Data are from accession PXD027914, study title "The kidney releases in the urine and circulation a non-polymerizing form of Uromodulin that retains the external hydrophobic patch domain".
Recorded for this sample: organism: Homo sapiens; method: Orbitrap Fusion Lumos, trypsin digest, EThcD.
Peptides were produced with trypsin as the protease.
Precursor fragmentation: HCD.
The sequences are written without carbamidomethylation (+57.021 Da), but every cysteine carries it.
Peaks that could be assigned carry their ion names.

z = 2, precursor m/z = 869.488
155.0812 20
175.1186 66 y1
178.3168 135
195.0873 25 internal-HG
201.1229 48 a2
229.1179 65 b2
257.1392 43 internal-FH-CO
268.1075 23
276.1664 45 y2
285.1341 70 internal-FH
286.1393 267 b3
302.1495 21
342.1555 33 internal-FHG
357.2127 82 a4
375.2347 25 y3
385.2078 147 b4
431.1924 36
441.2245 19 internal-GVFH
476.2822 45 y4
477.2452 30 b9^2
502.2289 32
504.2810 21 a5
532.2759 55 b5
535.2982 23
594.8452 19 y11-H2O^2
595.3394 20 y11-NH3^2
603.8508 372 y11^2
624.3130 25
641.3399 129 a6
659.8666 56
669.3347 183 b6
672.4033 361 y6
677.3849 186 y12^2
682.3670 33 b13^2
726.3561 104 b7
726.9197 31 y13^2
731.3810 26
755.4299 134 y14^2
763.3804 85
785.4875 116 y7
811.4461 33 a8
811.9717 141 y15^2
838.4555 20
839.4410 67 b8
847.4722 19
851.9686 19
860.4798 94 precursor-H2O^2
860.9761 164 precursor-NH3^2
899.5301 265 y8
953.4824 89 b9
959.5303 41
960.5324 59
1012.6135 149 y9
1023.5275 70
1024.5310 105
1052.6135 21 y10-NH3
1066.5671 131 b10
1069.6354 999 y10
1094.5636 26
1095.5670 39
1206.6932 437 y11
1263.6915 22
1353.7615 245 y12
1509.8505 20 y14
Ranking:
1. DLGVFHGLNLPVTVTR (near certain, 99%)
PTMs: none; Monoisotopic mass: 1736.9574 Da; Explained intensity: 86%; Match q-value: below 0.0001